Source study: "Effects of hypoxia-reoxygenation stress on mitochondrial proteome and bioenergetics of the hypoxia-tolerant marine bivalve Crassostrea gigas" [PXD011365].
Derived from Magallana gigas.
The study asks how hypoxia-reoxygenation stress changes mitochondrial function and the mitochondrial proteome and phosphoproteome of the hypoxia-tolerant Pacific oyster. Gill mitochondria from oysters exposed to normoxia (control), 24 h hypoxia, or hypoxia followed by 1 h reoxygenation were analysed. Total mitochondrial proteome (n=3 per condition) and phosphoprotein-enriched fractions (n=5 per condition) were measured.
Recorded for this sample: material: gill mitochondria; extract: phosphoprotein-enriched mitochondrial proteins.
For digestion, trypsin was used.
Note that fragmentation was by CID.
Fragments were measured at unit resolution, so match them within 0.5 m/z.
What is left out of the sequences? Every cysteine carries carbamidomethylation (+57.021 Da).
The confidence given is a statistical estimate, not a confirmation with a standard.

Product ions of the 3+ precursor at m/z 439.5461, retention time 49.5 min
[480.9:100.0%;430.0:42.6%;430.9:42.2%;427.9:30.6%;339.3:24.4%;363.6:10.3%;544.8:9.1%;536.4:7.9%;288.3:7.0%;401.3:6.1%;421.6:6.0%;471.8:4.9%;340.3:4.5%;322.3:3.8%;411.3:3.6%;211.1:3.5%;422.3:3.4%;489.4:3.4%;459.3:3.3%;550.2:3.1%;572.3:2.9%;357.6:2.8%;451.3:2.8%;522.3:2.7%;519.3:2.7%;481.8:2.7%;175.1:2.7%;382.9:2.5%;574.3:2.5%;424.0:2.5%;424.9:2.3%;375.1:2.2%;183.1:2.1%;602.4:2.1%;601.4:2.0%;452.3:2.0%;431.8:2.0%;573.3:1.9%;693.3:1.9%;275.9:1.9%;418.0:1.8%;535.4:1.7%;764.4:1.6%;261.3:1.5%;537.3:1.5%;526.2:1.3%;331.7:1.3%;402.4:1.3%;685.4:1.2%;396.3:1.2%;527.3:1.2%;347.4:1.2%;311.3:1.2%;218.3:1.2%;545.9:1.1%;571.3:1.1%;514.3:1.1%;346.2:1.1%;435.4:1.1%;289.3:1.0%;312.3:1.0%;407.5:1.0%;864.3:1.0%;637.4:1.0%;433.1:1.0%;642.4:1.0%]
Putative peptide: EVQGHESDLFR
Confidence: almost certain, 99%
Modified residues: none; Elemental formula: C56H85N17O20; Calculated monoisotopic mass: 1315.6157 Da; Matched intensity: 39%; Observed mass: 1315.616 Da; Residues whose order the peaks leave open: E1-V2, G4-S7, D8-L9
Ion assignments:
m/z 175.1: y1
m/z 322.3: y2
m/z 550.2: y4
m/z 480.9: y8^2
m/z 544.8: y9^2
m/z 363.6: y9^3
m/z 211.1: b2-H2O
m/z 339.3: b3-H2O